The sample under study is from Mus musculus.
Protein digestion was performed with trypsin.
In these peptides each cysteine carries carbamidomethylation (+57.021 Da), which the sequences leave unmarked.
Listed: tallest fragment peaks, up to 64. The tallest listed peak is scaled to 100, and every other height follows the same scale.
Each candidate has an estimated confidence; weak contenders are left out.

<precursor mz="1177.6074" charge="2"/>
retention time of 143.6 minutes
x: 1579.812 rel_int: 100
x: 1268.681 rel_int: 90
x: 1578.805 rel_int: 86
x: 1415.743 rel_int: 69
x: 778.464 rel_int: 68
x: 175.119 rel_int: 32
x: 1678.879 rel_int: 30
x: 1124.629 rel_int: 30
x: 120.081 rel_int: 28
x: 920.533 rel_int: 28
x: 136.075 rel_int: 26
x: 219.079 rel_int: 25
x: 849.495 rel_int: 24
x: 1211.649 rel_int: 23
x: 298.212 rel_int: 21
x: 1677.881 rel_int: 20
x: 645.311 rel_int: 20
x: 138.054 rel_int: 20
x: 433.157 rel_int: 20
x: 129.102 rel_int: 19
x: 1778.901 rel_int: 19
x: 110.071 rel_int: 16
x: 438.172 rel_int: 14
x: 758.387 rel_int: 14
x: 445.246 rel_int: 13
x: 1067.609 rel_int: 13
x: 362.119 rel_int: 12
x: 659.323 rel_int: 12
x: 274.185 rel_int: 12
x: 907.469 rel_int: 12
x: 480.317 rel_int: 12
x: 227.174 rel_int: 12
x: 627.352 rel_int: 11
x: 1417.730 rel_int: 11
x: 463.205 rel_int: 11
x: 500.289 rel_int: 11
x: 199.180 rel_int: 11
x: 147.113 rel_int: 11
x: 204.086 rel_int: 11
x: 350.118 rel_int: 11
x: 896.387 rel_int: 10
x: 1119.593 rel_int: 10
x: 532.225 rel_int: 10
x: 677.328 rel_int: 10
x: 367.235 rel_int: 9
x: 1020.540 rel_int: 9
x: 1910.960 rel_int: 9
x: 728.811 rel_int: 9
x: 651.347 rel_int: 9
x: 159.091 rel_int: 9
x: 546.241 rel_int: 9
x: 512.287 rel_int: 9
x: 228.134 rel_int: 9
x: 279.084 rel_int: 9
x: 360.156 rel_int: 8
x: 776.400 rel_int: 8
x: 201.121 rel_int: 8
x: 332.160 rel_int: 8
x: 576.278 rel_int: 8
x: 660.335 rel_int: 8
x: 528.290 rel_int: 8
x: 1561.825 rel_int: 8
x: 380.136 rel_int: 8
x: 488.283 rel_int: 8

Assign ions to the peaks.
- 1579.812: y14 iso1
- 1268.681: y12
- 1578.805: y14
- 1415.743: y13
- 778.464: y6
- 175.119: y1
- 1678.879: y15 iso1
- 1124.629: y10
- 120.081: imm(F)
- 920.533: y8
- 136.075: imm(Y)
- 219.079: internal-AM[Oxidation]
- 849.495: y7
- 1211.649: y11
- 298.212: b3
- 1677.881: y15
- 1778.901: y16
- 758.387: b7-H2O
- 445.246: b4
- 1067.609: y9
- 659.323: b6-H2O
- 274.185: y2
- 227.174: b2
- 463.205: internal-LAM[Oxidation]M
- 199.180: a2
- 350.118: internal-AM[Oxidation]M
- 677.328: b6
- 512.287: b5-CH4SO
- 279.084: internal-M[Oxidation]M
- 776.400: b7
- 201.121: internal-TV
- 576.278: b5

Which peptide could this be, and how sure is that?
* LLAM[Oxidation]MTVYFGSGFAAPFFIVR 95%

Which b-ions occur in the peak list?
b2, b3, b4, b5, b6 and b7.

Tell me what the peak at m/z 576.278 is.
The annotation at m/z 576.278 is b5, which stands for the first 5 residues (LLAMM), charge 1+.

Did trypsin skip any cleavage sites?
No, none.

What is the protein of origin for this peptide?
Cytochrome c oxidase subunit 7C, mitochondrial (Cox7c, P17665), residues 37 to 57.